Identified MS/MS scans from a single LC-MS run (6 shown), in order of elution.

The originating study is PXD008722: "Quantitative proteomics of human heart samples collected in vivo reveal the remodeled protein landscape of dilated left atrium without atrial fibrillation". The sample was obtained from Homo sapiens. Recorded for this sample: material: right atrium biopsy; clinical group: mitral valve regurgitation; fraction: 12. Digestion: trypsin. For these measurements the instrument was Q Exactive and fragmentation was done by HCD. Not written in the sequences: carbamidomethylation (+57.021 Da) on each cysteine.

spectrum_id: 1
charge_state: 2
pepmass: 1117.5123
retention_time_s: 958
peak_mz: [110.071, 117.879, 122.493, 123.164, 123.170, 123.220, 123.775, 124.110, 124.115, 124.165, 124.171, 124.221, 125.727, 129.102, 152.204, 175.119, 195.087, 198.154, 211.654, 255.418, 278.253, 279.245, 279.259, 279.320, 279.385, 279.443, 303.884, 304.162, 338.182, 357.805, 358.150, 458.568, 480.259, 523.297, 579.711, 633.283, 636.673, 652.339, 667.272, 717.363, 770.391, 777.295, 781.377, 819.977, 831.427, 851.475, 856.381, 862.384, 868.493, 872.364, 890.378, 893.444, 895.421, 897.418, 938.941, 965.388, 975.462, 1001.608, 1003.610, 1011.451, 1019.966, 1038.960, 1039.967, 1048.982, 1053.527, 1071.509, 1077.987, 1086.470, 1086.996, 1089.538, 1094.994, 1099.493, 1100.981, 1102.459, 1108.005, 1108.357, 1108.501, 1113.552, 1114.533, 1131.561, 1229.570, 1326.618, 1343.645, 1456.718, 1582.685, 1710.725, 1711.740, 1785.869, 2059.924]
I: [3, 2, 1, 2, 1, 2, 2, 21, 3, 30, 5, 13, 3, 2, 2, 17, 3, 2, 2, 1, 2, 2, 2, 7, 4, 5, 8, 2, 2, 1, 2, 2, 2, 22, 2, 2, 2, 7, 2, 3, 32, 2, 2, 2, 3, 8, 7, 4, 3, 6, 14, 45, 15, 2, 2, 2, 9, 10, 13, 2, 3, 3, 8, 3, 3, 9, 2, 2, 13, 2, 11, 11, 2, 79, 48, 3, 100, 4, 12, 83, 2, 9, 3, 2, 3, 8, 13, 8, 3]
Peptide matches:
1. HGYGCTTLPDGHREEGKYR as its M+1 isotope (99%)
Mods: only the fixed ones
Fragment matches: 110.071 is immonium H | 175.119 is y1 | 195.087 is b2 | 338.182 is y2 | 358.150 is b3 | 523.297 is y4 | 652.339 is y5 | 770.391 is y13-18^2+ | 777.295 is b7 | 781.377 is y6 | 862.384 is a8 | 872.364 is b8-18 | 890.378 is b8 | 1011.451 is y17-17^2+ | 1019.966 is y17^2+ | 1039.967 is y18-17^2+ | 1102.459 is b10 | 1108.005 is precursor-18^2+ | 1108.501 is precursor-17^2+ | 1113.552 is y9-18 | 1114.533 is y9-17 | 1131.561 is y9 | 1229.570 is y10-17 | 1326.618 is y11-17 | 1343.645 is y11 | 1456.718 is y12 | 1710.725 is b15 | 1711.740 is b15 isotope

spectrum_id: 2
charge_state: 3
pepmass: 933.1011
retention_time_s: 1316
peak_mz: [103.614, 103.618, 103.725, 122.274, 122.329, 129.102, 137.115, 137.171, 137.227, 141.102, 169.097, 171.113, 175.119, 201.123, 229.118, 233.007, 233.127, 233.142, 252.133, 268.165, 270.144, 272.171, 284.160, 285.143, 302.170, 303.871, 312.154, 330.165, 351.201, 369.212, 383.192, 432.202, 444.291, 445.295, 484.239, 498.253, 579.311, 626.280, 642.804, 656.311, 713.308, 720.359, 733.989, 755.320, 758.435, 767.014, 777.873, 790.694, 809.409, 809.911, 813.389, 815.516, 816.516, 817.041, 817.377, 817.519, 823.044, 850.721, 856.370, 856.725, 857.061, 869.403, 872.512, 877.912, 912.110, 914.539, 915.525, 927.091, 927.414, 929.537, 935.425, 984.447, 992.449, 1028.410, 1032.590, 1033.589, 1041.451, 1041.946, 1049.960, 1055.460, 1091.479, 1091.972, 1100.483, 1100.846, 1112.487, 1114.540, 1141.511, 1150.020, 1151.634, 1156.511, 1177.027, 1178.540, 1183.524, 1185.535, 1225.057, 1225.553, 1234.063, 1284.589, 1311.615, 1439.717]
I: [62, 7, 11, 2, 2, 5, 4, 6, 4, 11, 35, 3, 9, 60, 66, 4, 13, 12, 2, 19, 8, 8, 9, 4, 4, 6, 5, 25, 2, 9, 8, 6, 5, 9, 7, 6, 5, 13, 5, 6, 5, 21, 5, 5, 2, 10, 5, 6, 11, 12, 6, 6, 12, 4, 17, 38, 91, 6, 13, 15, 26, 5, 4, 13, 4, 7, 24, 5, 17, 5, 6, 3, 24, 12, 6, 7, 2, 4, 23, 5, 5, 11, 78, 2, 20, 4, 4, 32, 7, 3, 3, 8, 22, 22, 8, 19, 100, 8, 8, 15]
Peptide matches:
1. DLTPAVTDNDEADKKAGQATEGHCPR as its M+1 isotope (99%)
Mods: only the fixed ones
Fragment matches: 141.102 is PA-28 internal | 169.097 is PA internal | 171.113 is AV internal | 175.119 is y1 | 201.123 is a2 | 229.118 is b2 | 252.133 is TPA-18 internal | 268.165 is PAV internal | 270.144 is TPA internal | 272.171 is y2 | 302.170 is a3 | 312.154 is b3-18 | 330.165 is b3 | 369.212 is TPAV internal | 432.202 is y3 | 484.239 is PAVTD internal | 498.253 is b5 | 579.311 is b6-18 | 626.280 is y5 | 656.311 is y12^2+ | 720.359 is y13^2+ | 755.320 is y6 | 777.873 is y14^2+ | 813.389 is b8 | 823.044 is y23^3+ | 856.370 is y7 | 856.725 is y24^3+ | 857.061 is y24^3+ isotope | 869.403 is y16-17^2+ | 877.912 is y16^2+ | 927.091 is precursor-17^3+ | 927.414 is y8 | 935.425 is y17^2+ | 992.449 is y18^2+ | 1041.451 is y19-17^2+ | 1041.946 is y19-17^2+ isotope | 1049.960 is y19^2+ | 1055.460 is y9 | 1091.479 is y20-18^2+ | 1091.972 is y20-17^2+ | 1100.483 is y20^2+ | 1112.487 is y10 | 1141.511 is y21-17^2+ | 1150.020 is y21^2+ | 1177.027 is y22-17^2+ | 1183.524 is y11 | 1185.535 is y22^2+ | 1225.057 is y23-18^2+ | 1225.553 is y23-17^2+ | 1234.063 is y23^2+ | 1284.589 is y24^2+ | 1311.615 is y12 | 1439.717 is y13

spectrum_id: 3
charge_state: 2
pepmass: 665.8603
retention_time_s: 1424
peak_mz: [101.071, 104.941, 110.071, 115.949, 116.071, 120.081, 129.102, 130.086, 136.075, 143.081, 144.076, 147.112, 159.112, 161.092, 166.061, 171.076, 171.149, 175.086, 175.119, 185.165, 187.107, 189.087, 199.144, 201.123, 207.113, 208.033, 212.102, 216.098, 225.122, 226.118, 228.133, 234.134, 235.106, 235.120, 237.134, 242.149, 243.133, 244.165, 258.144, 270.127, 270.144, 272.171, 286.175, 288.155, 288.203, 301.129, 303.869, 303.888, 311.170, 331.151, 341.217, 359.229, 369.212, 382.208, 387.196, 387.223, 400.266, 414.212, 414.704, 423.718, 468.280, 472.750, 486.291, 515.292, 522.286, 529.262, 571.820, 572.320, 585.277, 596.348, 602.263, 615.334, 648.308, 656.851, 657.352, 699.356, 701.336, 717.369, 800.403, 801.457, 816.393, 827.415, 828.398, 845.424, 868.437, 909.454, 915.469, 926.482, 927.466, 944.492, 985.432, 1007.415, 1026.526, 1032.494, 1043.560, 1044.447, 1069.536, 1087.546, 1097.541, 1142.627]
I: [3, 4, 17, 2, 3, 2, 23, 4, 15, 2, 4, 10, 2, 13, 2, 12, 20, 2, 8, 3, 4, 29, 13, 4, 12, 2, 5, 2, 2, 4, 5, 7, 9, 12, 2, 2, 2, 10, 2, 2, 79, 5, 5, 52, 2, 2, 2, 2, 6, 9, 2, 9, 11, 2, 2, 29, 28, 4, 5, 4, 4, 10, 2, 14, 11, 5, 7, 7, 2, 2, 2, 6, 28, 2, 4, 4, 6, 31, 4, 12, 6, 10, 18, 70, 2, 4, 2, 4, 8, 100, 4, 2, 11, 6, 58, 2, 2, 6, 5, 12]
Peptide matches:
1. TSVVVQW[Oxidation]DRPK (90%)
Mods: oxidation on W7
Fragment matches: 101.071 is immonium Q | 129.102 is y1-18 | 130.086 is y1-17 | 147.112 is y1 | 159.112 is SV-28 internal | 161.092 is a2 | 171.076 is b2-18 | 171.149 is VV-28 internal | 187.107 is SV internal | 189.087 is b2 | 199.144 is VV internal | 228.133 is VQ internal | 244.165 is y2 | 270.144 is b3-18 | 286.175 is SVV internal | 288.155 is b3 | 359.229 is a4 | 369.212 is b4-18 | 387.223 is b4 | 400.266 is y3 | 414.212 is y6-18^2+ | 414.704 is y6-17^2+ | 468.280 is b5-18 | 472.750 is y7^2+ | 486.291 is b5 | 515.292 is y4 | 522.286 is y8^2+ | 571.820 is y9^2+ | 572.320 is y9^2+ isotope | 602.263 is QW[Oxidation]DR internal | 615.334 is y10^2+ | 656.851 is precursor-18^2+ | 699.356 is y5-18 | 717.369 is y5 | 827.415 is y6-18 | 828.398 is y6-17 | 845.424 is y6 | 926.482 is y7-18 | 927.466 is y7-17 | 944.492 is y7 | 1026.526 is y8-17 | 1043.560 is y8 | 1069.536 is b9-18 | 1087.546 is b9 | 1142.627 is y9

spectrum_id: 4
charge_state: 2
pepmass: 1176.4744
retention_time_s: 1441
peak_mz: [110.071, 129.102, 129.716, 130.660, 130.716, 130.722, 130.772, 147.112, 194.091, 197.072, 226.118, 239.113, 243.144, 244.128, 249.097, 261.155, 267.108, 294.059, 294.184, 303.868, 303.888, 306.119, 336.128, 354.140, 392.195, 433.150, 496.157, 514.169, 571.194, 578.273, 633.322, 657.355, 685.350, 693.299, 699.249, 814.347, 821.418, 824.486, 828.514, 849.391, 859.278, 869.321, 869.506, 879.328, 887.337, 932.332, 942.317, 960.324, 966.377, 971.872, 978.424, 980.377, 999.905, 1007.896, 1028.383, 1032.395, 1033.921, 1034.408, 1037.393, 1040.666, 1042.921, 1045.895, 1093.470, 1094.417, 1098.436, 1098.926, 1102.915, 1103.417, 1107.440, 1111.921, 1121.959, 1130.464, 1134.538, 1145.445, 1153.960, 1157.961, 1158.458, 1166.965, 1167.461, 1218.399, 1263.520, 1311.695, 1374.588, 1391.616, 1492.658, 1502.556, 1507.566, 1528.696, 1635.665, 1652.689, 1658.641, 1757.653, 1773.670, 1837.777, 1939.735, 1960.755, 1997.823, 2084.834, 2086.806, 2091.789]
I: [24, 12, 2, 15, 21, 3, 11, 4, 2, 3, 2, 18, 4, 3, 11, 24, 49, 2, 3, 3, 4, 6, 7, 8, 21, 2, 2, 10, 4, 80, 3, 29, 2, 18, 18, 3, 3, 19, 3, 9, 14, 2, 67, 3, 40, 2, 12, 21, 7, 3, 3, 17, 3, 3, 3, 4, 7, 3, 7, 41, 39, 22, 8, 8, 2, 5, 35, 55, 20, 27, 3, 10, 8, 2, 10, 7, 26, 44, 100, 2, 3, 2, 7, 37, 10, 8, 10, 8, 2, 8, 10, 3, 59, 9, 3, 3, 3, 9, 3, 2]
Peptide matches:
1. HESCGQCTPCREGVDWMNK as its M+1 isotope (99%)
Mods: only the fixed ones
Fragment matches: 110.071 is immonium H | 129.102 is y1-18 | 147.112 is y1 | 239.113 is a2 | 243.144 is y2-18 | 244.128 is y2-17 | 249.097 is b2-18 | 261.155 is y2 | 267.108 is b2 | 336.128 is b3-18 | 354.140 is b3 | 392.195 is y3 | 433.150 is DWM internal | 496.157 is b4-18 | 514.169 is b4 | 571.194 is b5 | 578.273 is y4 | 693.299 is y5 | 699.249 is b6 | 849.391 is y7 | 859.278 is b7 | 887.337 is b15^2+ | 932.332 is a8 | 942.317 is b8-18 | 960.324 is b8 | 971.872 is b16-17^2+ | 978.424 is y8 | 980.377 is b16^2+ | 1033.921 is y17-18^2+ | 1034.408 is y17-17^2+ | 1037.393 is b17-17^2+ | 1042.921 is y17^2+ | 1045.895 is b17^2+ | 1098.436 is y18-18^2+ | 1098.926 is y18-17^2+ | 1102.915 is b18^2+ | 1103.417 is b18^2+ isotope | 1107.440 is y18^2+ | 1134.538 is y9 | 1166.965 is precursor-18^2+ | 1167.461 is precursor-17^2+ | 1374.588 is y11-17 | 1391.616 is y11 | 1492.658 is y12 | 1502.556 is b12 | 1635.665 is y13-17 | 1652.689 is y13 | 1658.641 is b14 | 1773.670 is b15 | 1837.777 is y15 | 2084.834 is y17

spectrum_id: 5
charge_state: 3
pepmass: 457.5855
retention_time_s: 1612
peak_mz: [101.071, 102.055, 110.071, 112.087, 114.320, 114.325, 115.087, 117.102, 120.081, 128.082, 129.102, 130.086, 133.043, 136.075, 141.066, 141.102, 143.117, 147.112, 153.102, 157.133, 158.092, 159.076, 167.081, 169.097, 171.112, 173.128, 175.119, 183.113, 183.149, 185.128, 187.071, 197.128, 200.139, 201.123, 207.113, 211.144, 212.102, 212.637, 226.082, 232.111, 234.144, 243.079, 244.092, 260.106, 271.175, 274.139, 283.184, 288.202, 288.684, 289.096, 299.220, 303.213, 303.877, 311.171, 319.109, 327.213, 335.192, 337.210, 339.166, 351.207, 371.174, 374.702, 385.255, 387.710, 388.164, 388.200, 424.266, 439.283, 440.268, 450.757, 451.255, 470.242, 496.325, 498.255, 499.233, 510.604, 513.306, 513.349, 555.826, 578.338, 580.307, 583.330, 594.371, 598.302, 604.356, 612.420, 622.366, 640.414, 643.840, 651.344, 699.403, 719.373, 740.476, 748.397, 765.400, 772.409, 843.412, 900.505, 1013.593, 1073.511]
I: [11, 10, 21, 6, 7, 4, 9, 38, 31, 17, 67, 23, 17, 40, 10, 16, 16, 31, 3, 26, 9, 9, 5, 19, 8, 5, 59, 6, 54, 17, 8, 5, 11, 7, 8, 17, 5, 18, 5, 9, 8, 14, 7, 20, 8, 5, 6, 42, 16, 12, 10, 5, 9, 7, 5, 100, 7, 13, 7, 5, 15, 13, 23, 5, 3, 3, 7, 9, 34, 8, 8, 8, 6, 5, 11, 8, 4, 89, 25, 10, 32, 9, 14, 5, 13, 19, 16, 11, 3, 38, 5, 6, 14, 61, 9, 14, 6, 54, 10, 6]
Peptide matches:
1. VCPICQVPIRK as its M+1 isotope (99%)
Mods: only the fixed ones
Fragment matches: 101.071 is immonium Q | 112.087 is immonium R-17 | 129.102 is y1-18 | 130.086 is y1-17 | 133.043 is immonium C(cam) | 147.112 is y1 | 200.139 is y3-17^2+ | 232.111 is a2 | 260.106 is b2 | 303.213 is y2 | 371.174 is CPI internal | 388.164 is CQV internal | 450.757 is y7^2+ | 451.255 is y7^2+ isotope | 470.242 is b4 | 496.325 is y4-17 | 499.233 is PICQ internal | 513.349 is y4 | 555.826 is y9^2+ | 598.302 is PICQV internal | 612.420 is y5 | 740.476 is y6 | 900.505 is y7 | 1013.593 is y8

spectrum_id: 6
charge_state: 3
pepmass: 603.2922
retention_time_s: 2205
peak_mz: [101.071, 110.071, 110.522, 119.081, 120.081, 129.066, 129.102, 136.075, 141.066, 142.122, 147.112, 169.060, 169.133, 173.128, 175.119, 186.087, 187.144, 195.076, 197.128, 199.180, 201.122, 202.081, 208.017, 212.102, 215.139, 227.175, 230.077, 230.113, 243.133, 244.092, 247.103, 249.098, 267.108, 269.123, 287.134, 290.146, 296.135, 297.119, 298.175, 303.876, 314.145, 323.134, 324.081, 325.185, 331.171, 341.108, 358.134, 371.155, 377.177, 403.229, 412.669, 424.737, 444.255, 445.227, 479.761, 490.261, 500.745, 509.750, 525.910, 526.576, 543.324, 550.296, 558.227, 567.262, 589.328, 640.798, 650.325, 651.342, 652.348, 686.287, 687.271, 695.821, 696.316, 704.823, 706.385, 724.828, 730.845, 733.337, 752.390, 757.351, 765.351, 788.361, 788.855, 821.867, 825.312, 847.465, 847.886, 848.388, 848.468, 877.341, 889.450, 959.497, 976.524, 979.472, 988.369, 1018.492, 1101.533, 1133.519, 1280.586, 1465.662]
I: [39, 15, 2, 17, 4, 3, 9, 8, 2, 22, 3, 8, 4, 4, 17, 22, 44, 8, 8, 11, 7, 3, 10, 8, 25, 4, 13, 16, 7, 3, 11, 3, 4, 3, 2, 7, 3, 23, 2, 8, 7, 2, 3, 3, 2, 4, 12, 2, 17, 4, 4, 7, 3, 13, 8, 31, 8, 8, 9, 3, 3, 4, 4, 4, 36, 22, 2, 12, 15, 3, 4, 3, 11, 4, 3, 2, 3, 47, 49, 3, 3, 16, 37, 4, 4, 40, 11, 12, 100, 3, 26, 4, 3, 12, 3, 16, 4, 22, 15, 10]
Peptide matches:
1. ITQGQFDEHYVLSS[Formyl]R (85%)
2. none of these (15%)
Mods: formylation on S14
Fragment matches: 101.071 is immonium Q | 110.071 is immonium H | 120.081 is immonium F | 136.075 is immonium Y | 173.128 is LS-28 internal | 175.119 is y1 | 186.087 is QG internal | 187.144 is a2 | 197.128 is b2-18 | 201.122 is LS internal | 212.102 is TQ-18 internal | 215.139 is b2 | 230.113 is TQ internal | 249.098 is EH-18 internal | 267.108 is EH internal | 269.123 is TQG-18 internal | 287.134 is TQG internal | 290.146 is y2 | 314.145 is QGQ internal | 325.185 is b3-18 | 377.177 is y3 | 445.227 is y7^2+ | 490.261 is y4 | 500.745 is y8-18^2+ | 509.750 is y8^2+ | 567.262 is y9^2+ | 589.328 is y5 | 640.798 is y10^2+ | 695.821 is y11-18^2+ | 696.316 is y11-17^2+ | 704.823 is y11^2+ | 724.828 is y12-17^2+ | 733.337 is y12^2+ | 752.390 is y6 | 788.361 is y13-18^2+ | 788.855 is y13-17^2+ | 847.886 is y14^2+ | 848.388 is y14^2+ isotope | 889.450 is y7 | 1018.492 is y8 | 1133.519 is y9 | 1280.586 is y10 | 1465.662 is y12